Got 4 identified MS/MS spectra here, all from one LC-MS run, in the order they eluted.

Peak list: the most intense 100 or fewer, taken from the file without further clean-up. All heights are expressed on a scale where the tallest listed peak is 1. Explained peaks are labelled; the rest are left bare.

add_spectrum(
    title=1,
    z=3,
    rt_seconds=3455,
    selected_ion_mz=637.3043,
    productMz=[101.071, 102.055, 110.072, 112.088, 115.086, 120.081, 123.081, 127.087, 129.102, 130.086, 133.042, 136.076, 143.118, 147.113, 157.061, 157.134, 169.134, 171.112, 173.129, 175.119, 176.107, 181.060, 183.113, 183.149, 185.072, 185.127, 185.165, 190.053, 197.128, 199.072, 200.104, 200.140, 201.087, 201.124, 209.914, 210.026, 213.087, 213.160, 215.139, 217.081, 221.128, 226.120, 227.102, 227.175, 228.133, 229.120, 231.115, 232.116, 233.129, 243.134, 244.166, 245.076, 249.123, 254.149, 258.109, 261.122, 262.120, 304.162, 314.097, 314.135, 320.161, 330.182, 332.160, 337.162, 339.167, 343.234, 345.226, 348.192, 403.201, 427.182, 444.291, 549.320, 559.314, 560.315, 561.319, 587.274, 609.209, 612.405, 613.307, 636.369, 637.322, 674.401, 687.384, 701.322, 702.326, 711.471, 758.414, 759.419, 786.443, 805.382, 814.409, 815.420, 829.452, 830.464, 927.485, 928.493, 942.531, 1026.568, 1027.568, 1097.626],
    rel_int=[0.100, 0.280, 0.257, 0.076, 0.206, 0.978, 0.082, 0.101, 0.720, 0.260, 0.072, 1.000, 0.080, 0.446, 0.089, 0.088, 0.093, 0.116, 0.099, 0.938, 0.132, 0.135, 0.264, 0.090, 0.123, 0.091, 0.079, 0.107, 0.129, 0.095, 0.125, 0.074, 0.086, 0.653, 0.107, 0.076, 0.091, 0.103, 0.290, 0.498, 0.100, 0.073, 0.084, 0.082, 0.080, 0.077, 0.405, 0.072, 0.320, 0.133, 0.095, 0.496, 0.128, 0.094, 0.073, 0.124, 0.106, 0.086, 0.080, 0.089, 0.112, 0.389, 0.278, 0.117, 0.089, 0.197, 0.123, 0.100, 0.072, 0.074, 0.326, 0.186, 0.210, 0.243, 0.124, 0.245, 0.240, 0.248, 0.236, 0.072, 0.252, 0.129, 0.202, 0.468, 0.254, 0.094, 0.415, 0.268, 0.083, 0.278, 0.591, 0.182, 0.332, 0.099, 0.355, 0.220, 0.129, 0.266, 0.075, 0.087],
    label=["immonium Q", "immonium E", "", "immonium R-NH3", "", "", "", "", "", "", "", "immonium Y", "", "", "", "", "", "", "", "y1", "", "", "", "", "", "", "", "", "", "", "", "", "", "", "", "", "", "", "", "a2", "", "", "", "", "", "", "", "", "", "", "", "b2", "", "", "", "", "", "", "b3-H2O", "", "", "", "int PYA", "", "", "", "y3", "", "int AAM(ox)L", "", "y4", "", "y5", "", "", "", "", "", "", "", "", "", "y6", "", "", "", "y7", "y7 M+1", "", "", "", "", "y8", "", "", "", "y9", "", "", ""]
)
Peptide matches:
#1 DESSPYAAM(ox)LAAQDVAVR (prob. 99%)
PTMs: oxidation on M9
Backbone bonds with an ion: 9 of 17

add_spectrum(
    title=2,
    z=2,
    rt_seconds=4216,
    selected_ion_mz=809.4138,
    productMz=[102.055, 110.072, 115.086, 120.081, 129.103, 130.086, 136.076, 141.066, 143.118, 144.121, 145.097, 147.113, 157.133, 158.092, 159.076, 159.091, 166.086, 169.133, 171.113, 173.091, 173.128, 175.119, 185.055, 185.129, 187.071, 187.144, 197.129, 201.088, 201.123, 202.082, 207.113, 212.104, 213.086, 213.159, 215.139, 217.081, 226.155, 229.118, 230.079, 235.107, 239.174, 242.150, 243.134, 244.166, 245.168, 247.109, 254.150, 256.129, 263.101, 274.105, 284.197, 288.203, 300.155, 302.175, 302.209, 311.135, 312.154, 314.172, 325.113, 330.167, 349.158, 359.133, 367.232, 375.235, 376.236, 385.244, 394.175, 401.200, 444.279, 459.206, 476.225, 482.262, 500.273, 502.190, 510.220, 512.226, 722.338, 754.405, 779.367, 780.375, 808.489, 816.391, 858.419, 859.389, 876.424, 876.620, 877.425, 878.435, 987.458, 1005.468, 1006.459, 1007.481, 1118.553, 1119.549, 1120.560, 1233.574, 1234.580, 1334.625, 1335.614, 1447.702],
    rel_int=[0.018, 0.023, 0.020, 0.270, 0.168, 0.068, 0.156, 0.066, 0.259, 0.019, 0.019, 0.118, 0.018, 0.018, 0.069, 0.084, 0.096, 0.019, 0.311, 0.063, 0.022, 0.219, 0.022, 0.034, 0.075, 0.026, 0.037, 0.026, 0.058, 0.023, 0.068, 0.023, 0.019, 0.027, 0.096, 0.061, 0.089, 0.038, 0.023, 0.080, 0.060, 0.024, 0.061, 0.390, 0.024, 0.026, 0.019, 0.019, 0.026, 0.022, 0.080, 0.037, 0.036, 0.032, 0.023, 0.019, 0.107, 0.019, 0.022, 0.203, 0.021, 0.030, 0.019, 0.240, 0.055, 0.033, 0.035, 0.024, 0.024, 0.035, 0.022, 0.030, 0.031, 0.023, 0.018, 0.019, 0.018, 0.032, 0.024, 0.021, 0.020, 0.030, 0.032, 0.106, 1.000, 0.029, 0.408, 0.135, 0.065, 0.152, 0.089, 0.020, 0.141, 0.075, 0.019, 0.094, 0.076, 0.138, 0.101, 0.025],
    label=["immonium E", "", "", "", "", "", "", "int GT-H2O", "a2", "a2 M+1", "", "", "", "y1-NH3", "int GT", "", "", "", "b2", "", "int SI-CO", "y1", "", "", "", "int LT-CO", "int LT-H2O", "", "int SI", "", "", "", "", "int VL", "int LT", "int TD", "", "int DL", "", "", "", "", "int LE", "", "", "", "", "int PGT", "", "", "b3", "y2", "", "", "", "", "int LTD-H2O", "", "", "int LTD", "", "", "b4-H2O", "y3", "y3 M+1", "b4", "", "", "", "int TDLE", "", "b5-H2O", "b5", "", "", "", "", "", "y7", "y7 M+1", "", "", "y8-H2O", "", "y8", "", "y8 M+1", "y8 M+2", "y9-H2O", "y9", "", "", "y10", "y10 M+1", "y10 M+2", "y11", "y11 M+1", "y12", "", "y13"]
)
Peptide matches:
#1 AVLTDLEPGTMDSIR (prob. 99%)
PTMs: none
Backbone bonds with an ion: 10 of 14

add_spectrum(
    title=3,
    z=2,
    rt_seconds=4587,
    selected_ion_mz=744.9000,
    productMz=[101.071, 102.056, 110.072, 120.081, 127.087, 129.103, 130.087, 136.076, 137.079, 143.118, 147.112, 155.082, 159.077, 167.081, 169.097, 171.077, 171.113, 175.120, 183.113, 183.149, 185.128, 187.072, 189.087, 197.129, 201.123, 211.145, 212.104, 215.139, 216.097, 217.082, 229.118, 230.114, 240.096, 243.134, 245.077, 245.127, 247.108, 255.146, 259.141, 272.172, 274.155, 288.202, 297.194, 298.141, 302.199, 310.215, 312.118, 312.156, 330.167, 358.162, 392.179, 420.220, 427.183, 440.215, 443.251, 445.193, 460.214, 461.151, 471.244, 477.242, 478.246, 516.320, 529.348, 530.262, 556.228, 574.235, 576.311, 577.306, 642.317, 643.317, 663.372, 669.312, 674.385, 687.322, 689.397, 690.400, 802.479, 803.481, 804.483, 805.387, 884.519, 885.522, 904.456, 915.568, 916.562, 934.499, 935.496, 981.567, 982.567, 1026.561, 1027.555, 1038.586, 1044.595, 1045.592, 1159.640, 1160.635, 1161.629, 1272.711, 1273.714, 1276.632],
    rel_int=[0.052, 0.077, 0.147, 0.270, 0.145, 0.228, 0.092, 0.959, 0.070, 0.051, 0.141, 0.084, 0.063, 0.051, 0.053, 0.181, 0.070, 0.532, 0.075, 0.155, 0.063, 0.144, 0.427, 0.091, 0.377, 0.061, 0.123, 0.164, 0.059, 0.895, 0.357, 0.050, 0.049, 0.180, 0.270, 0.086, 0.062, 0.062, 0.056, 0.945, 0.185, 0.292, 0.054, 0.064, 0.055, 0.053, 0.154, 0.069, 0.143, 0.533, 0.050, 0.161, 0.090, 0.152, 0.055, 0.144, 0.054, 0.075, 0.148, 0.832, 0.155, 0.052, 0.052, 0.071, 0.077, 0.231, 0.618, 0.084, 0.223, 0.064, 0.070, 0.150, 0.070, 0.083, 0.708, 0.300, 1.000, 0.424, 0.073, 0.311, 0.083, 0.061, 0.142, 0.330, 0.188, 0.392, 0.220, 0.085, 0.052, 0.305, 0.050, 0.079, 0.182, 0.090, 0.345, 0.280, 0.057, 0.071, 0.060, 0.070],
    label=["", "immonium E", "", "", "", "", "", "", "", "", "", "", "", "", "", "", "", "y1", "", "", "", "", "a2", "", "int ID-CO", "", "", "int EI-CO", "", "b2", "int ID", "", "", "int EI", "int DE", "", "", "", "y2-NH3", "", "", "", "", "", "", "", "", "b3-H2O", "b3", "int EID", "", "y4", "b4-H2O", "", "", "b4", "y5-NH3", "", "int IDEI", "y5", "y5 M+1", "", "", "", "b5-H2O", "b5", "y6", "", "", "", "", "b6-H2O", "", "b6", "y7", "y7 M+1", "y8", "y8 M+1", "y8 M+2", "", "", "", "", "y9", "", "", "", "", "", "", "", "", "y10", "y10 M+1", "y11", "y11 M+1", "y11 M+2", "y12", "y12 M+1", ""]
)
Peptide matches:
#1 SEIDEIILVGGSTR (prob. 99%)
PTMs: none
Backbone bonds with an ion: 10 of 13

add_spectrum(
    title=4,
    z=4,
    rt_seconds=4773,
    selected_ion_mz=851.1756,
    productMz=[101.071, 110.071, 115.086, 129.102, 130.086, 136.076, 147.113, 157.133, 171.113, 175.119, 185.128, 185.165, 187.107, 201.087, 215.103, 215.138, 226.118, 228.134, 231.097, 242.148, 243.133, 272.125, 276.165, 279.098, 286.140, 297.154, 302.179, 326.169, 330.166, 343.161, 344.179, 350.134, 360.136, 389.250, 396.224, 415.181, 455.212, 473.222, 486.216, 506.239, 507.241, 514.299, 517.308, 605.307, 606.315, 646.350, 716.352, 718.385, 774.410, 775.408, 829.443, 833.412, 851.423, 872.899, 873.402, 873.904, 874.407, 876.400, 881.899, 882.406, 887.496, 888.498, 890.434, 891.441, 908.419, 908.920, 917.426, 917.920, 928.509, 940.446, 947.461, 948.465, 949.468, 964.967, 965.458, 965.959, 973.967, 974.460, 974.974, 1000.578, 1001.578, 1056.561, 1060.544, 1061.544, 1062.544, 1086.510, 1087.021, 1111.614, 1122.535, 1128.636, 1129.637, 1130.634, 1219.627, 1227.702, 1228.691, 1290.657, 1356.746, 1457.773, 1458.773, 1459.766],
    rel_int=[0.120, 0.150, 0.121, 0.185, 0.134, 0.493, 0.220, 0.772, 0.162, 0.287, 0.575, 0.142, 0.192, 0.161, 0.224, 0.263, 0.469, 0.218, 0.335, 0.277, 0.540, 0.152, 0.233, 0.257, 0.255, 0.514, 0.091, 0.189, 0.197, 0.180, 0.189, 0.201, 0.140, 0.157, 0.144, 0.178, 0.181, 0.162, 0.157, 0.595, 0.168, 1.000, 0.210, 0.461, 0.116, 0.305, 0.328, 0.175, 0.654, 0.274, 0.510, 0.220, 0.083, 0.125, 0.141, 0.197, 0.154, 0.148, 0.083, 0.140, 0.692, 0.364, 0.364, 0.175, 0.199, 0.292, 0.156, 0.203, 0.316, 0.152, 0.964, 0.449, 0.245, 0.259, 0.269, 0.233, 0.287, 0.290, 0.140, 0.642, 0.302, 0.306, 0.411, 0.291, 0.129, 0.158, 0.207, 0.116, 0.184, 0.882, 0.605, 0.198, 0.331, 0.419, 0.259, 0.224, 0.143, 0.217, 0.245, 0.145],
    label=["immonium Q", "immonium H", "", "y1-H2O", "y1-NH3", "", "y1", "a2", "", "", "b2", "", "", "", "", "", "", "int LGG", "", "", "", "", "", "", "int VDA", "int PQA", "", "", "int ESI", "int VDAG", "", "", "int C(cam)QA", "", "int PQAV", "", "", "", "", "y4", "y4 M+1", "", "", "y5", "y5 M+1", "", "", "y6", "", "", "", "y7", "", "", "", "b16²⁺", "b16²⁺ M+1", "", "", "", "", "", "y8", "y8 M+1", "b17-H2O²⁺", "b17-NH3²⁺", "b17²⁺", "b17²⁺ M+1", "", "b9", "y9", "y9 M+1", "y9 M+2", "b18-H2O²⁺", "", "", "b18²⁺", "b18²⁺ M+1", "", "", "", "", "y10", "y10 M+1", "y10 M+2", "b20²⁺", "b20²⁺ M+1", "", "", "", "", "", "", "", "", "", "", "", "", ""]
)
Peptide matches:
#1 AIVDAGFEHPSEVQHESIPQAVLGGDIVC(cam)QAK (prob. 99%)
PTMs: carbamidomethylation on C29
Backbone bonds with an ion: 14 of 31
Probable second peptide in the scan: LETEVQLLQEQITR, charge 2, m/z 850.47; its peaks: 175.12 y1, 243.13 b2, 276.17 y2, 344.18 b3, 389.25 y3, 473.22 b4, 517.31 y4, 646.35 y5, 774.41 y6, 887.50 y7, 1000.58 y8, 1128.64 y9, 1227.70 y10, 1356.75 y11

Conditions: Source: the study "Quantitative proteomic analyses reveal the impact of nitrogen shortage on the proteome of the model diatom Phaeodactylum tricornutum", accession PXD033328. The sample was sourced from Phaeodactylum tricornutum. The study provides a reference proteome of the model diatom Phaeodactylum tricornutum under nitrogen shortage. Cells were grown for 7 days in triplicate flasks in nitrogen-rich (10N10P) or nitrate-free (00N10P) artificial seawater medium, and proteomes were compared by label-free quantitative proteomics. 20 µg protein stacked in NuPAGE gel, in-gel trypsin digestion, tip-based strong cation exchange into 4 fractions, C18 desalting; nanoLC (Reprosil C18, 140 min gradient) on Q Exactive HF, data-dependent MS/MS. Sample details: strain: Pt1 CCMP2561; material: cells; time: 7 days. Digestion of the proteins employed trypsin. Acquisition details: instrument Q Exactive HF, fragmentation HCD.